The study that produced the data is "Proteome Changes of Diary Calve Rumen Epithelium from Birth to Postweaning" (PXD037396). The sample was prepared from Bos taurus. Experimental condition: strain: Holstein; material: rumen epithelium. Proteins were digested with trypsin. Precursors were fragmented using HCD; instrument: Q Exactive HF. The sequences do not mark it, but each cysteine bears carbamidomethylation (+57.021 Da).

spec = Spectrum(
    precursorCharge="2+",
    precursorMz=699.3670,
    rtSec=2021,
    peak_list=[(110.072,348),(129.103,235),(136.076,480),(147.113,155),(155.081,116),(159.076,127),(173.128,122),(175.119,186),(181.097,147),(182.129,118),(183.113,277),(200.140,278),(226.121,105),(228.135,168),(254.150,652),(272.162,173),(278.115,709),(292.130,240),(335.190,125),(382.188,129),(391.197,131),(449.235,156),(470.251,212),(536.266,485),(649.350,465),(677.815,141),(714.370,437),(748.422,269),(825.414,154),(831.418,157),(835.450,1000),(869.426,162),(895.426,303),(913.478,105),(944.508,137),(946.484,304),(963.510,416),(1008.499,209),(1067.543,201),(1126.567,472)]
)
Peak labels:
y1 +K	147.11
y3 +TS	335.19
y4 +N	449.24
y5 +S	536.27
y6 +I	649.35
y7 +V	748.42
y8 +S	835.45
y9 +Q	963.51
y10 +Y	1126.57
b2 +AS	159.08
b3 +I	272.16
y1-H2O	129.10
y9-NH3	946.48
b3-H2O	254.15
internal YQ	292.13
imm(Y)	136.08
Best match: ASIYQSVISNTSK
Conf.: near certain
Mods: none; Mass error: -0.3 ppm; Intensity explained: 53%